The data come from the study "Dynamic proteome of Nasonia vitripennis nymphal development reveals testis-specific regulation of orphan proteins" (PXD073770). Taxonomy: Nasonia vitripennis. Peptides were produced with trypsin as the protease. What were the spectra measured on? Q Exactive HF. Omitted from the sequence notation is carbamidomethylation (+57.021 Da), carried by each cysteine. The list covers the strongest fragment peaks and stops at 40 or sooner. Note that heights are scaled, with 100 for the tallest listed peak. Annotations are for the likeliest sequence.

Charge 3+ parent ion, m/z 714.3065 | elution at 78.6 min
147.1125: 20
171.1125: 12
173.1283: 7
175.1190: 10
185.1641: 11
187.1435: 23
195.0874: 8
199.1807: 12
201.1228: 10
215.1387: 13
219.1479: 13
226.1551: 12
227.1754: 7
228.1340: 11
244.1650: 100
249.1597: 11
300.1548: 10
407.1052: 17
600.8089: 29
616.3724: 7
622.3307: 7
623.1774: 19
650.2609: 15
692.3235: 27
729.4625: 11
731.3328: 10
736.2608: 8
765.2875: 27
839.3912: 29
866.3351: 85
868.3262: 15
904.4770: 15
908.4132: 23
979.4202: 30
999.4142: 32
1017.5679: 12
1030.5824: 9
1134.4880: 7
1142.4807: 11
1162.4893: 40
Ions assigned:
* 147.1125 = y1 +K
* 244.1650 = y2 +P
* 650.2609 = y5 +CMD
* 765.2875 = y6 +D
* 866.3351 = y7 +T
* 979.4202 = y8 +I
* 1142.4807 = y9 +Y
* 692.3235 = b6
* 839.3912 = b7 +F
* 999.4142 = b8 +C
* 1162.4893 = b9 +Y
* 226.1551 = y2-H2O
* 1134.4880 = a9
* 171.1125 = int IG
* 187.1435 = int IT-CO
* 215.1387 = int IT
* 407.1052 = int DCM
Proposed sequence: KIGDDYFCYITDCMDPK (confident)
Modifications: only the fixed ones
Calculated mass: 2139.8952 Da
Error: +1.2 ppm
Intensity explained: 64%
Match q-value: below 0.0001
Protein: T-complex protein 1 subunit gamma (A0A7M6UMW5)
Neutral mass: 2139.898 Da
Order not shown by the fragments: K1-Y6, C13-D15